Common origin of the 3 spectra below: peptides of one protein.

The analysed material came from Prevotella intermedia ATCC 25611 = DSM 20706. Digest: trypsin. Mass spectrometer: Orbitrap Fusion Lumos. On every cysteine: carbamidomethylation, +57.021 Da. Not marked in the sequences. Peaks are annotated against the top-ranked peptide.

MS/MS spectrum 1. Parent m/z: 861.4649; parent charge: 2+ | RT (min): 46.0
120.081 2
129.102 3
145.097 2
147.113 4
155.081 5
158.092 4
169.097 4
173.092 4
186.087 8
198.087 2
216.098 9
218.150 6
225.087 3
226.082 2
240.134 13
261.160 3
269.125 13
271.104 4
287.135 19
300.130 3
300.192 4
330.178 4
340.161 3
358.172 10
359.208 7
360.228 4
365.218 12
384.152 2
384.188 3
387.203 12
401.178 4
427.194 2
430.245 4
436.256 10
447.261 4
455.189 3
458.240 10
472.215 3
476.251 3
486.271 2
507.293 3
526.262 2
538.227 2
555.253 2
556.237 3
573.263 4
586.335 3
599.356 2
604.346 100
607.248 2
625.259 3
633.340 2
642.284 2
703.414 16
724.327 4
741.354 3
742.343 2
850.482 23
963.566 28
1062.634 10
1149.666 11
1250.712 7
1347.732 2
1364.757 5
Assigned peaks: 147.113: y1 +K, 218.150: y2 +A, 365.218: y3 +F, 436.256: y4 +A, 507.293: y5 +A, 604.346: y6 +P, 703.414: y7 +V, 850.482: y8 +F, 963.566: y9 +I, 1062.634: y10 +V, 1149.666: y11 +S, 1250.712: y12 +T, 1364.757: y13 +N, 173.092: b2 +AT, 287.135: b3 +N, 358.172: b4 +A, 472.215: b5 +N, 573.263: b6 +T, 129.102: y1-H2O, 1347.732: y13-NH3, 155.081: b2-H2O, 269.125: b3-H2O, 340.161: b4-H2O, 455.189: b5-NH3, 555.253: b6-H2O, 556.237: b6-NH3, 642.284: b7-H2O, 741.354: b8-H2O, 742.343: b8-NH3, 145.097: a2, 330.178: a4, 158.092: NA-CO internal, 169.097: PA internal, 186.087: NA internal, 198.087: TN-H2O internal, 216.098: TN internal, 240.134: PAA internal, 261.160: IF internal, 300.130: NAN internal, 300.192: SVI internal, 360.228: VIF internal, 387.203: PAAF internal, 401.178: TNAN internal, 447.261: SVIF internal, 458.240: PAAFA internal, 120.081: imm F
Assignment: ATNANTSVIFVPAAFAK
Probability: 99%

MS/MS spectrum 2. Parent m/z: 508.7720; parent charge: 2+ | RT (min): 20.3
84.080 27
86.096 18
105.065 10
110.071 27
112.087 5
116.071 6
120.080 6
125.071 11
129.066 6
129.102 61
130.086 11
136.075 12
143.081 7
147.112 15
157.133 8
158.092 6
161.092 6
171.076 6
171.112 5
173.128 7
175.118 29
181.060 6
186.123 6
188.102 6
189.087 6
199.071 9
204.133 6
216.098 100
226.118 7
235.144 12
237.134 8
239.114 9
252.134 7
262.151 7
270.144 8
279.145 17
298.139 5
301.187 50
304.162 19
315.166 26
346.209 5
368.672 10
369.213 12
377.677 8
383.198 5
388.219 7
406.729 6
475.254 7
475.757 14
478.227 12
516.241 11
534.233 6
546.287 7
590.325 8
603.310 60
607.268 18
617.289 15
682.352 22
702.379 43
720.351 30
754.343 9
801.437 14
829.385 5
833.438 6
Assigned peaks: 147.112: y1 +K, 204.133: y2 +G, 301.187: y3 +P, 388.219: y4 +S, 546.287: y6 +GT, 603.310: y7 +G, 702.379: y8 +V, 216.098: b2 +TN, 315.166: b3 +V, 129.102: y1-H2O, 130.086: y1-NH3, 186.123: y2-H2O, 199.071: b2-NH3, 298.139: b3-NH3, 188.102: a2, 84.080: imm K-NH3
Assignment: TNVVGGTSPGK
Probability: 99%

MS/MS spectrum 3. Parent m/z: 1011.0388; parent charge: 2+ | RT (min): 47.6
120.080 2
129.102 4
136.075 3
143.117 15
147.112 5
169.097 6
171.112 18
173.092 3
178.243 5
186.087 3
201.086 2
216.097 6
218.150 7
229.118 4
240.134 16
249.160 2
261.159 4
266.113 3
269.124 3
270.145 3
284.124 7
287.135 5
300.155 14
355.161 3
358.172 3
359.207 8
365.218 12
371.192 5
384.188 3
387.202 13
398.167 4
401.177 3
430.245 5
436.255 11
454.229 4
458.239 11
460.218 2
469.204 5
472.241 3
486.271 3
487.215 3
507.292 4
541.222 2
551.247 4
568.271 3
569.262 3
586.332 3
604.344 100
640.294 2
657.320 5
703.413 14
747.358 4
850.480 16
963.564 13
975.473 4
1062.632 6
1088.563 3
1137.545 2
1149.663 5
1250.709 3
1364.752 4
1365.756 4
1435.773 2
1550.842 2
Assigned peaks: 147.112: y1 +K, 218.150: y2 +A, 365.218: y3 +F, 436.255: y4 +A, 507.292: y5 +A, 604.344: y6 +P, 703.413: y7 +V, 850.480: y8 +F, 963.564: y9 +I, 1062.632: y10 +V, 1149.663: y11 +S, 1250.709: y12 +T, 1364.752: y13 +N, 171.112: b2 +AV, 300.155: b3 +E, 371.192: b4 +A, 472.241: b5 +T, 657.320: b7 +NA, 129.102: y1-H2O, 454.229: b5-H2O, 568.271: b6-H2O, 640.294: b7-NH3, 143.117: a2, 169.097: PA internal, 173.092: AT internal, 186.087: NA internal, 201.086: EA internal, 216.097: TN internal, 229.118: VE internal, 240.134: PAA internal, 261.159: IF internal, 269.124: ATN-H2O internal, 287.135: ATN internal, 358.172: ATNA internal, 387.202: PAAF internal, 401.177: TNAN internal, 458.239: PAAFA internal, 120.080: imm F, 1365.756: y13 iso1
Assignment: AVEATNANTSVIFVPAAFAK
Probability: 99%

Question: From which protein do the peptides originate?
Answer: Succinate--CoA ligase [ADP-forming] subunit alpha (sucD, A0A0H5B3L8).

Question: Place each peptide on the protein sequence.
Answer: TNVVGGTSPGK (33-43), AVEATNANTSVIFVPAAFAK (60-79), ATNANTSVIFVPAAFAK (63-79).

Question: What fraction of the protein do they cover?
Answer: Out of 290 residues, 31; that is 11%.